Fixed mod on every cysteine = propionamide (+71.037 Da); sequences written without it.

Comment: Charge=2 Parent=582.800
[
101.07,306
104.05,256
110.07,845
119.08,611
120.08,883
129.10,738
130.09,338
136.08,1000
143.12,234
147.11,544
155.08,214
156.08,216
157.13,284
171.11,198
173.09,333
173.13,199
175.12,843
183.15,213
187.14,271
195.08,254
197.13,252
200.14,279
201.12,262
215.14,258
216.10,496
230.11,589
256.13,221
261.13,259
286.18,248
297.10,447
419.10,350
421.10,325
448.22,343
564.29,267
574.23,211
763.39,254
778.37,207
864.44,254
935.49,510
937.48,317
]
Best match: TQATTTLWDK (0.99)
PTMs: none; Formula: C51H81N13O18; Matched intensity: 26%; Bond coverage: 5 of 9; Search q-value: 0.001; Neutral mass: 1163.585 Da; Termini: one end was not made by the enzyme; Residues whose order the peaks leave open: T1-Q2, T5-L7, W8-D9
Ions assigned: Q immonium = 101.07, y1-H2O = 129.10, y1-NH3 = 130.09, y1 = 147.11, b2 = 230.11, y3 = 448.22, y6 = 763.39, y7 = 864.44, y8 = 935.49

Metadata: Proteolysis was carried out with trypsin. For these measurements the instrument was Q Exactive.